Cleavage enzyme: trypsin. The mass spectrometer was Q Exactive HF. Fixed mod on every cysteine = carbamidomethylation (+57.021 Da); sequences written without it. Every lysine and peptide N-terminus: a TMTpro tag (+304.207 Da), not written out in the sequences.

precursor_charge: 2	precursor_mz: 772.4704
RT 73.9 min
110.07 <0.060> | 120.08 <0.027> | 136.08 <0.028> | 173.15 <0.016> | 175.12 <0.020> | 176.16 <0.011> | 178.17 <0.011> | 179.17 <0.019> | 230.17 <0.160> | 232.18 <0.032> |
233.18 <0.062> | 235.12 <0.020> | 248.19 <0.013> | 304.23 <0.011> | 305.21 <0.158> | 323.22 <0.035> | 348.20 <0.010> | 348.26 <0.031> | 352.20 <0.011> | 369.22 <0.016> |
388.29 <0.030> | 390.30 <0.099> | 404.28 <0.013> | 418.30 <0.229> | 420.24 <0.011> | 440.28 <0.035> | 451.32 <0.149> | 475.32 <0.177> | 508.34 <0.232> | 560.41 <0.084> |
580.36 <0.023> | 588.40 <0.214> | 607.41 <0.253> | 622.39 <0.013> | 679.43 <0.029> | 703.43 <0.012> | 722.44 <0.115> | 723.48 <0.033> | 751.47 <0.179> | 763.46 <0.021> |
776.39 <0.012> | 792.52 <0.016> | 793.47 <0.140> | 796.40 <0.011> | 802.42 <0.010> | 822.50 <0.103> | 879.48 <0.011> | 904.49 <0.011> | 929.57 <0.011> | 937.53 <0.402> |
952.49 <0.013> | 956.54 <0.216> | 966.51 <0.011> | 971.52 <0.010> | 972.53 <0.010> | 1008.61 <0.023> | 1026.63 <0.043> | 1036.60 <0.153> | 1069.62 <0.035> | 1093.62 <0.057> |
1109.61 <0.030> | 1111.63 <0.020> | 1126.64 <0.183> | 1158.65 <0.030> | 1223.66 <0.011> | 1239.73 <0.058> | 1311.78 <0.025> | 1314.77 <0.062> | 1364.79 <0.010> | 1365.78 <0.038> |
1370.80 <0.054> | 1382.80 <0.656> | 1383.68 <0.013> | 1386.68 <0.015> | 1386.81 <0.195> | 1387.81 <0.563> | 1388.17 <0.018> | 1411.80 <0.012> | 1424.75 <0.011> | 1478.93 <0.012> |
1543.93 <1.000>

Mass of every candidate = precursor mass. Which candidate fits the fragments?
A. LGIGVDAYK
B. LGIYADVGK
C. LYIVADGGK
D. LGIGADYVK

B = LGIYADVGK. Series b and y, matched ions: 8 for A, 16 for B, 6 for C and 8 for D.

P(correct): 99%
Peak annotations:
mz,ion
1543.93,parent
937.53,b6
607.41,y3
508.34,y2
418.30,b1
956.54,y6
588.40,b3
1126.64,y8
751.47,b4
475.32,b2
305.21,intact tag
1036.60,b7
451.32,y1
793.47,y5
722.44,y4
822.50,b5
390.30,a1
560.41,a3
1093.62,b8
1069.62,y7
723.48,a4
1109.61,y8-NH3
136.08,imm. Y
1008.61,a7
763.46,parent-H2O++